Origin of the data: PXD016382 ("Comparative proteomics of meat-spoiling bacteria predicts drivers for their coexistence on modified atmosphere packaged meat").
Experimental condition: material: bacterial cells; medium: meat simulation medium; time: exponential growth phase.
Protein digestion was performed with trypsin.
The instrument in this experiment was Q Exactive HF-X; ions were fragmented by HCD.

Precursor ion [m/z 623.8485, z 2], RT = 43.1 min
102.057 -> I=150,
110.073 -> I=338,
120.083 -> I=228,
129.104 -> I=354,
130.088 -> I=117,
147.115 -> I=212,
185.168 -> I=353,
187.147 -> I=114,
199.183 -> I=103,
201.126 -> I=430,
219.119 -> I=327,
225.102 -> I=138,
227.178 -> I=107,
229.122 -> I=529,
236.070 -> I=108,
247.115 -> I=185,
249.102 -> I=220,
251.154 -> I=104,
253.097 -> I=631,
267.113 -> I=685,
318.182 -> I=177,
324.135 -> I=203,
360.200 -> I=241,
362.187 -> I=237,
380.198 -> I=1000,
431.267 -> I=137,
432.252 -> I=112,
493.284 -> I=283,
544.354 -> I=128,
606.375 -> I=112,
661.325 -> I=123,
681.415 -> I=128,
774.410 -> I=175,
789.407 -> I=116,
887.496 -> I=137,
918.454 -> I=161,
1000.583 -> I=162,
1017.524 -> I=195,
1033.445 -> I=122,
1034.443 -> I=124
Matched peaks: y1 (147.115); y6 (661.325); y7 (774.410); y8 (887.496); y9 (1000.583); b2 (247.115); b3 (360.200); y1-H2O (129.104); y1-NH3 (130.088); y2-NH3 (201.126); a2 (219.119); immonium E (102.057)
Ranked matches: {"M[+15.9949]VLILAQDEAK": "secure"}
Elemental formula: C54H95N13O18S
Monoisotopic mass: 1245.6639 Da
Precursor error: +14.9 ppm
Share of listed intensity explained: 27%
Precursor neutral mass: 1245.682 Da
Likely also present: DHATNDTESFAHLIGNK/3 at m/z 623.97, with b2 (253.097); y3 (318.182); b3 (324.135); y4 (431.267); y5 (544.354); y6 (681.415)